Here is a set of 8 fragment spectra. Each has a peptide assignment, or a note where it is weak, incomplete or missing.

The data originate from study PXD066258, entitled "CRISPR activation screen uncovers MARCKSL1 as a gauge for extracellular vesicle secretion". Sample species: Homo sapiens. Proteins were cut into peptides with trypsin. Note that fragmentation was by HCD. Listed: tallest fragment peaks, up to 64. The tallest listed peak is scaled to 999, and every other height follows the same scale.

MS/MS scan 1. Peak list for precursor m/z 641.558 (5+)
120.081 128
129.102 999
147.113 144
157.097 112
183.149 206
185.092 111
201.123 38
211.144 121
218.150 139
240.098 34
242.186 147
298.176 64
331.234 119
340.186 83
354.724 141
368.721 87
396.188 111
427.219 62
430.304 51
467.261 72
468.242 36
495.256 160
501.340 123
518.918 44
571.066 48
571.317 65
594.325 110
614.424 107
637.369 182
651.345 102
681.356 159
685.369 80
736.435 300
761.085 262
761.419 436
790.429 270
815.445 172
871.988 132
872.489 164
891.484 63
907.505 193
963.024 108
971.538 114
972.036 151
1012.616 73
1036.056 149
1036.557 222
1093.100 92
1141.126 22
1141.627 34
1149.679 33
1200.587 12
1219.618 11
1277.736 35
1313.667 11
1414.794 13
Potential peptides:
1. LKPPSNVVSPLEQALSQHGAHGNNLIAVLAK at M+1, probability 90%
Modifications: none; Bond coverage: 19 of 30
Fragment ions:
m/z 129.102: y1-H2O
m/z 761.419: y22³⁺ iso1
m/z 736.435: b7
m/z 761.085: y22³⁺
m/z 1036.557: y20²⁺ iso1
m/z 907.505: y18²⁺
m/z 637.369: b6
m/z 815.445: y16²⁺
m/z 872.489: y17²⁺ iso1
m/z 495.256: int. PPSNV
m/z 972.036: y19²⁺ iso1
m/z 1036.056: y20²⁺
m/z 242.186: b2
m/z 147.113: y1
m/z 218.150: y2
m/z 871.988: y17²⁺
m/z 501.340: y5
m/z 331.234: y3
m/z 971.538: y19²⁺
m/z 396.188: int. PPSN
m/z 594.325: int. PPSNVV
m/z 963.024: y19-NH3²⁺
m/z 614.424: y6
m/z 368.721: b7²⁺
m/z 340.186: int. PLE
m/z 685.369: b20³⁺
m/z 1012.616: y10
m/z 298.176: int. SPL
m/z 427.219: int. SPLE
m/z 430.304: y4
m/z 201.123: y2-NH3
m/z 468.242: int. PLEQ
m/z 1277.736: y13
m/z 1141.627: y22²⁺ iso1
m/z 1149.679: y11
m/z 1141.126: y22²⁺
m/z 1414.794: y14

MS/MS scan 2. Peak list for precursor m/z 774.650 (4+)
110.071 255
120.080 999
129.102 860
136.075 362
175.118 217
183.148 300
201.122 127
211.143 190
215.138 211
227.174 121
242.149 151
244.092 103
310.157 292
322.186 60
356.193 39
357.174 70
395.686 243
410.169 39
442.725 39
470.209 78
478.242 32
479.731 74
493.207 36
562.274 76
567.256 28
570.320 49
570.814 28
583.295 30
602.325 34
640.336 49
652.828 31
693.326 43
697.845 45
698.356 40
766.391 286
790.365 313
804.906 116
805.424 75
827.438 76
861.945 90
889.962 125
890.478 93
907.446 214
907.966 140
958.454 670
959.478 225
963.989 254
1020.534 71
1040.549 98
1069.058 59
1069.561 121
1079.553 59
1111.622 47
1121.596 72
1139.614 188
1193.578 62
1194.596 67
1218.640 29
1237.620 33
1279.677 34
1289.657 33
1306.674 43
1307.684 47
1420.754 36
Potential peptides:
1. TINQIRQDAVK(bio)DLGVFIPAPMAQGMR, probability 40%
Fragment ions:
m/z 120.080: immonium F
m/z 958.454: y9
m/z 790.365: y7
m/z 395.686: y7²⁺
m/z 175.118: y1
m/z 215.138: b2
m/z 1139.614: b10
m/z 889.962: b14²⁺
m/z 1069.561: b17²⁺
m/z 804.906: b12²⁺
m/z 1040.549: b9
m/z 562.274: y5
m/z 479.731: y9²⁺
m/z 1121.596: b10-H2O
m/z 570.320: b5
m/z 1111.622: a10
m/z 356.193: int. INQ

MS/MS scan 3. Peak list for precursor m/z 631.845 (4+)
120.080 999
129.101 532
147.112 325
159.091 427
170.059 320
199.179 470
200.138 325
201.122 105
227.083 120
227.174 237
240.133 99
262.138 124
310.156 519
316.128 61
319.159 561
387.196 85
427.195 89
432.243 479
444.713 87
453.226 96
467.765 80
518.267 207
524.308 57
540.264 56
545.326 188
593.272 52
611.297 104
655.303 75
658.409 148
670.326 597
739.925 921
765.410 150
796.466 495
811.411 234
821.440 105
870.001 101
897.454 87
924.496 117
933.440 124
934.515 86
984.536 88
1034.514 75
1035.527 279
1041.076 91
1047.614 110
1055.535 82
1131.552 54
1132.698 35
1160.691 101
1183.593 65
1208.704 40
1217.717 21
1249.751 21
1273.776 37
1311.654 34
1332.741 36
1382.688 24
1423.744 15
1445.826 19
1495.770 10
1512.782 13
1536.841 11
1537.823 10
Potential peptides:
1. WEKLDNFINRPVK(bio)LIIGDK, probability 85%
Modifications: biotinylation on K13; Bond coverage: 14 of 18
Fragment ions:
m/z 120.080: immonium F
m/z 739.925: y11²⁺
m/z 319.159: y3
m/z 129.101: y1-H2O
m/z 796.466: y12²⁺
m/z 432.243: y4
m/z 199.179: int. LI-CO
m/z 159.091: immonium W
m/z 147.112: y1
m/z 227.174: int. LI
m/z 545.326: y5
m/z 658.409: y6
m/z 262.138: y2
m/z 933.440: b7
m/z 870.001: y13²⁺
m/z 1041.076: y16²⁺
m/z 427.195: b3-NH3
m/z 984.536: y15²⁺
m/z 655.303: b5-NH3
m/z 316.128: b2
m/z 1208.704: y9
m/z 1512.782: b12
m/z 1495.770: b12-NH3

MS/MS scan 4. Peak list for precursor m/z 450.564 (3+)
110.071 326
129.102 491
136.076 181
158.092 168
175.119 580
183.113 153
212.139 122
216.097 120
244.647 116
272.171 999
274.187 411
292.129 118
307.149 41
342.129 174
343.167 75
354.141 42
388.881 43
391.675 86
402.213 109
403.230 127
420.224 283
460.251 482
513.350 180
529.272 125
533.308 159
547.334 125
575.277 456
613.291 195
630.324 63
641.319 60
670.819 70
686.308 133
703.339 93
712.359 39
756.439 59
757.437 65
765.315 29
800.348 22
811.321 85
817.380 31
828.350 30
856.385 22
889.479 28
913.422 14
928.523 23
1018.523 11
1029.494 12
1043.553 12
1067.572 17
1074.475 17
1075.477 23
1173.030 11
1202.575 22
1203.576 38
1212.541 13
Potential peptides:
1. KYQINQN(deam)GEVR, probability 99%
Modifications: deamidation on N7; Bond coverage: 8 of 10
Fragment ions:
m/z 175.119: y1
m/z 460.251: y4
m/z 575.277: y5
m/z 274.187: y2
m/z 420.224: b3
m/z 136.076: immonium Y
m/z 158.092: y1-NH3
m/z 533.308: b4
m/z 686.308: y6-NH3
m/z 403.230: y3
m/z 292.129: int. YQ
m/z 402.213: b3-H2O
m/z 703.339: y6
m/z 343.167: y6-H2O²⁺
m/z 630.324: b5-NH3
m/z 1203.576: y10-H2O
m/z 817.380: y7
m/z 800.348: y7-NH3

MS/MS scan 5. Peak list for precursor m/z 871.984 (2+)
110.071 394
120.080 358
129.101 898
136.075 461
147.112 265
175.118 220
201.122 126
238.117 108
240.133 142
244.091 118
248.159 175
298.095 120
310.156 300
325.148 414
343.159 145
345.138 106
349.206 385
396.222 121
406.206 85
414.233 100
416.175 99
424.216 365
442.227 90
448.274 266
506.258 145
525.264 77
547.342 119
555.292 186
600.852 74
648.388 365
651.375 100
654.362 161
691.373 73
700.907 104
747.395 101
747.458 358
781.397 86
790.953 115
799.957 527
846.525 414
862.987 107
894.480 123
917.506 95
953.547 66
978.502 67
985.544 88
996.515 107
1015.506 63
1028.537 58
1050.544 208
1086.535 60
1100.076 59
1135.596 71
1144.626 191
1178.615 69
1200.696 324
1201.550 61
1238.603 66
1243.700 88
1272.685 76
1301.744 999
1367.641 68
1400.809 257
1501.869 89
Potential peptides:
1. SGPTVTK(bio)VVTVVTTK, probability 90%
Modifications: biotinylation on K7; Bond coverage: 13 of 14
Fragment ions:
m/z 1301.744: y10
m/z 129.101: y1-H2O
m/z 799.957: y13²⁺
m/z 846.525: y8
m/z 325.148: b4-H2O
m/z 349.206: y3
m/z 424.216: b5-H2O
m/z 648.388: y6
m/z 747.458: y7
m/z 1200.696: y9
m/z 448.274: y4
m/z 147.112: y1
m/z 1400.809: y11
m/z 555.292: int. VTK(bio)
m/z 248.159: y2
m/z 654.362: int. VTK(bio)V
m/z 343.159: b4
m/z 201.122: int. TV
m/z 547.342: y5
m/z 790.953: y13-H2O²⁺
m/z 862.987: precursor-H2O²⁺
m/z 996.515: b8
m/z 700.907: y11²⁺
m/z 414.233: a5
m/z 651.375: y10²⁺
m/z 442.227: b5
m/z 1501.869: y12
m/z 525.264: b6-H2O
m/z 600.852: y9²⁺
m/z 1178.615: b10-H2O
m/z 978.502: b8-H2O

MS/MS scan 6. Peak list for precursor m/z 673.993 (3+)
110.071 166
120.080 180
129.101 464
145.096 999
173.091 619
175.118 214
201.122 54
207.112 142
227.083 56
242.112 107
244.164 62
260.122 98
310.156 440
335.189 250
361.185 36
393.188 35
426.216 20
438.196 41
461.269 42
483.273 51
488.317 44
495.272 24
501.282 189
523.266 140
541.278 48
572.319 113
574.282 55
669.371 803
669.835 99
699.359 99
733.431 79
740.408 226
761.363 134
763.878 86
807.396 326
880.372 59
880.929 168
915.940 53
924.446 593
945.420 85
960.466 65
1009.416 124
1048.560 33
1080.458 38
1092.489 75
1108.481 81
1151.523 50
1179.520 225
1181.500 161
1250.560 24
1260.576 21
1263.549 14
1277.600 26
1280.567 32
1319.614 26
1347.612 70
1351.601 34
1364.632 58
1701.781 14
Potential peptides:
1. TASFSESRADEVAPAK(bio)K, probability 90%
Modifications: biotinylation on K16; Bond coverage: 10 of 16
Fragment ions:
m/z 145.096: a2
m/z 669.371: y4
m/z 173.091: b2
m/z 924.446: y15²⁺
m/z 129.101: y1-H2O
m/z 807.396: y13²⁺
m/z 335.189: y4²⁺
m/z 740.408: y5
m/z 501.282: y2
m/z 120.080: immonium F
m/z 880.929: y14²⁺
m/z 1181.500: b11
m/z 523.266: int. PAK(bio)
m/z 572.319: y3
m/z 242.112: b3-H2O
m/z 699.359: y11²⁺
m/z 260.122: b3
m/z 763.878: y12²⁺
m/z 915.940: y15-NH3²⁺
m/z 483.273: y2-H2O
m/z 1351.601: b13
m/z 1280.567: b12
m/z 426.216: int. AK(bio)
m/z 1263.549: b12-NH3

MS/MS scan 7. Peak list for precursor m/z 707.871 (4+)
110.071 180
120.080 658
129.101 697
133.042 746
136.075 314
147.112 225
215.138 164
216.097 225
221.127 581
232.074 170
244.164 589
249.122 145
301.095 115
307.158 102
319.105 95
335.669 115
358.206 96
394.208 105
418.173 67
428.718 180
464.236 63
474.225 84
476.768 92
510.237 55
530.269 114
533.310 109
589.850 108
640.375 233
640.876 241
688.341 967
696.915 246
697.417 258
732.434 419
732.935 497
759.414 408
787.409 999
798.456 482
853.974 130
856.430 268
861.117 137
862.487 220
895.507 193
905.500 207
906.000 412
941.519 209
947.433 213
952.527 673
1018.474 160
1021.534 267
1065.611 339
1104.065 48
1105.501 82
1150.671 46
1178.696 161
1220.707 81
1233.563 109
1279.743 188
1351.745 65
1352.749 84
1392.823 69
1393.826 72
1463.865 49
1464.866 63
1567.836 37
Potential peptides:
1. RLEMTGVC(cam)ASQMALTLLGGPNRLNPK at M+1, probability 75%
2. RLEMTGVC(cam)ASQ(deam)MALTLLGGPNRLNPK, probability 10%
The 1 Da shift has two readings: isotope or deamidation.
Fragment ions for the leading candidate:
m/z 787.409: b7
m/z 688.341: b6
m/z 133.042: immonium C(cam)
m/z 129.101: y1-H2O
m/z 952.527: y9
m/z 244.164: y2
m/z 732.935: y14²⁺ iso1
m/z 732.434: y14²⁺
m/z 906.000: y17²⁺ iso1
m/z 759.414: a7
m/z 1065.611: y10
m/z 697.417: y13²⁺ iso1
m/z 696.915: y13²⁺
m/z 640.876: y12²⁺ iso1
m/z 640.375: y12²⁺
m/z 147.112: y1
m/z 216.097: int. SQ
m/z 947.433: b8
m/z 905.500: y17²⁺
m/z 895.507: y8
m/z 1279.743: y12
m/z 232.074: int. C(cam)A
m/z 215.138: int. LT
m/z 1178.696: y11
m/z 1018.474: b9
m/z 301.095: int. C(cam)AS-H2O
m/z 335.669: b6-H2O²⁺
m/z 530.269: b4
m/z 1233.563: b11
m/z 533.310: y10²⁺
m/z 589.850: y11²⁺
m/z 394.208: b7²⁺
m/z 307.158: b5-H2O²⁺
m/z 358.206: y3
m/z 319.105: int. C(cam)AS
m/z 476.768: y9²⁺
m/z 474.225: b8²⁺
m/z 1105.501: b10
m/z 1393.826: y13 iso1
m/z 1392.823: y13
m/z 418.173: int. TGVC(cam)
m/z 1464.866: y14 iso1
m/z 1463.865: y14

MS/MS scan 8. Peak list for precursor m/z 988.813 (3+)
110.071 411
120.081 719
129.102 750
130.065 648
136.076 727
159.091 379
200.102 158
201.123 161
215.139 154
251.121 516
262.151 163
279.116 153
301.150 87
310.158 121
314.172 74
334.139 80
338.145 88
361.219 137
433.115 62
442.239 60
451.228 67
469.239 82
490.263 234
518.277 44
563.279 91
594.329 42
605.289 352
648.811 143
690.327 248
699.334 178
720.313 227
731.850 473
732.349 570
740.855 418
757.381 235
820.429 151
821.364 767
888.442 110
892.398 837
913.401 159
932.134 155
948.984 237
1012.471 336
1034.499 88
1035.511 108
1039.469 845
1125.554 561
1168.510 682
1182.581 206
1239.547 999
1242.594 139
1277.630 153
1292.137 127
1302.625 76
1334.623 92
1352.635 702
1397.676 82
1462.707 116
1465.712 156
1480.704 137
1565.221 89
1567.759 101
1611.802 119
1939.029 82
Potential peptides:
1. AQTALHMC(cam)VLGNTTILAEFATDDEVSR at M+1, probability 99%
Modifications: carbamidomethylation on C8; Bond coverage: 20 of 26
Fragment ions:
m/z 1239.547: y11
m/z 1039.469: y9
m/z 892.398: y8
m/z 821.364: y7
m/z 120.081: immonium F
m/z 1352.635: y12
m/z 1168.510: y10
m/z 1125.554: b10
m/z 740.855: b14-H2O²⁺
m/z 110.071: immonium H
m/z 605.289: y5
m/z 1012.471: b9
m/z 690.327: b13-H2O²⁺
m/z 490.263: y4
m/z 720.313: y6
m/z 1182.581: b11
m/z 699.334: b13²⁺
m/z 262.151: y2
m/z 913.401: b8
m/z 200.102: b2
m/z 1465.712: y13
m/z 215.139: int. TI
m/z 648.811: b12²⁺
m/z 1480.704: b14-H2O
m/z 361.219: y3
m/z 1611.802: b15
m/z 1334.623: y12-H2O
m/z 563.279: b10²⁺
m/z 301.150: b3
m/z 1397.676: b13
m/z 314.172: int. LAE